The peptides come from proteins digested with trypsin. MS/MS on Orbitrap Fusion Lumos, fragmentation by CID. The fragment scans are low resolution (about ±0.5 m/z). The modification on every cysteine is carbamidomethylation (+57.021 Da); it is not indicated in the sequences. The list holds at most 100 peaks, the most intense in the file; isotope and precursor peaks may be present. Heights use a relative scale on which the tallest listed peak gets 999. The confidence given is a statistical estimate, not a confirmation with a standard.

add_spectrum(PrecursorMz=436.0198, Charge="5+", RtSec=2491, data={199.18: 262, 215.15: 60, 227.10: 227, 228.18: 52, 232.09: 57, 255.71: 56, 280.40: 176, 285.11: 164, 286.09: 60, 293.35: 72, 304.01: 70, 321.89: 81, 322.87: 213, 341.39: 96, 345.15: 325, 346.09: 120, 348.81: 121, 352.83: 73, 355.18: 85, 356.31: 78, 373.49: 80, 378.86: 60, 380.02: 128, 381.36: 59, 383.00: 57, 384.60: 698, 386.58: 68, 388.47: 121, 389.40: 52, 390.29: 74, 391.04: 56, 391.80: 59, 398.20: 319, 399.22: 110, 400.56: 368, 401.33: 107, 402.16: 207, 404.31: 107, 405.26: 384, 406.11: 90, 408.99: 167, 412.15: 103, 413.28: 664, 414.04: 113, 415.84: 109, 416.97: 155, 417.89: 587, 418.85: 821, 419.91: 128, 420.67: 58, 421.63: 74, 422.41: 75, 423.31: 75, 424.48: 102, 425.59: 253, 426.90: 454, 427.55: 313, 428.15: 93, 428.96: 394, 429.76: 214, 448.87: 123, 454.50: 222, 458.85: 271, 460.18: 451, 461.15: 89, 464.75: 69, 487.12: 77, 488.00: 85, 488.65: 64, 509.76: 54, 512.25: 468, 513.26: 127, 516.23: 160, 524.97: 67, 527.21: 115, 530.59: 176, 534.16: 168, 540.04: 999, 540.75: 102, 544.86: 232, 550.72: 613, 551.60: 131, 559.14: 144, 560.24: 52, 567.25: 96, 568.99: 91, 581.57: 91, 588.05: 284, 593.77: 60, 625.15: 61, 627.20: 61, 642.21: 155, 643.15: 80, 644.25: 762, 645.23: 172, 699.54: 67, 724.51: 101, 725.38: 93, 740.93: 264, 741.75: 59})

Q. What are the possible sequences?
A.
* RQLEDHKDEESIHVDLGR (confident, 99%)

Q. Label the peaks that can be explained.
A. b13+++ at 540.04, b9+++ at 384.60, y14+++ at 550.72, y13+++ or b8++ at 512.25, y4 at 460.18, y7++ at 405.26, y3 at 345.15, b3 at 398.20, b10+++ at 427.55, b12++ at 740.93, b2 at 285.11, b5 at 642.21, y5 at 559.14, b4 at 527.21, b3 M+1 at 399.22, y4 M+1 at 461.15, b5 M+1 at 643.15, y12++ at 699.54, y2 at 232.09, y5 M+1 at 560.24

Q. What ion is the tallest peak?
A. The m/z 540.04 peak is b13+++, meaning the first 13 residues (RQLEDHKDEESIH), charge 3+.

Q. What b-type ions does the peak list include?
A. b2, b3, b4, b5, b9, b10, b12 and b13.

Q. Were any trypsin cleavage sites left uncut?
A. 2 altogether: after R1 and K7.